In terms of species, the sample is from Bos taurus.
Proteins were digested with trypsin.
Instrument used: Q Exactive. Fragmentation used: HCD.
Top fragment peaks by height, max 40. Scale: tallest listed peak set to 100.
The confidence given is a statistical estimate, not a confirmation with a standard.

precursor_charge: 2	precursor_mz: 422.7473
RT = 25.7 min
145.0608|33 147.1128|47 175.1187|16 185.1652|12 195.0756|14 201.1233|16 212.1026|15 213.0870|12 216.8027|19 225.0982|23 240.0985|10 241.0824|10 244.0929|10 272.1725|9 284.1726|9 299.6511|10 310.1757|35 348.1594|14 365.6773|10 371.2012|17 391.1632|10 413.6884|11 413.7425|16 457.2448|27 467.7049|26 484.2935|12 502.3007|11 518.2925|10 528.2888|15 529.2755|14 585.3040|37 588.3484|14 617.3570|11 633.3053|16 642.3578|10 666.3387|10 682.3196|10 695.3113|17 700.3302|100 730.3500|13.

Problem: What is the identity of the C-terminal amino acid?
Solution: K, lysine.

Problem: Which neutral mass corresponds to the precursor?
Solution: In daltons, 843.480, from (m/z − 1.00728) × 2.

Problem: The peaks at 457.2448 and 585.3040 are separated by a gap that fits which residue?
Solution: The gap equals 128.0592 and corresponds to glutamine (Q), which has a residue mass of 128.0586.

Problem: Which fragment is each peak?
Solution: 147.1128 is y1; 502.3007 is y4; 457.2448 is b4; 585.3040 is b5; 212.1026 is b2-H2O; 213.0870 is b2-NH3; 413.7425 is precursor-H2O(2+)

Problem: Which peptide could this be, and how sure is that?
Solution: QTLNQLK [0.95]

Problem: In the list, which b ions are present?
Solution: b4 and b5.

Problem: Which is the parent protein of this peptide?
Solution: CCR4-NOT transcription complex subunit 10 (CNOT10, A4IFB6), residues 85 to 91.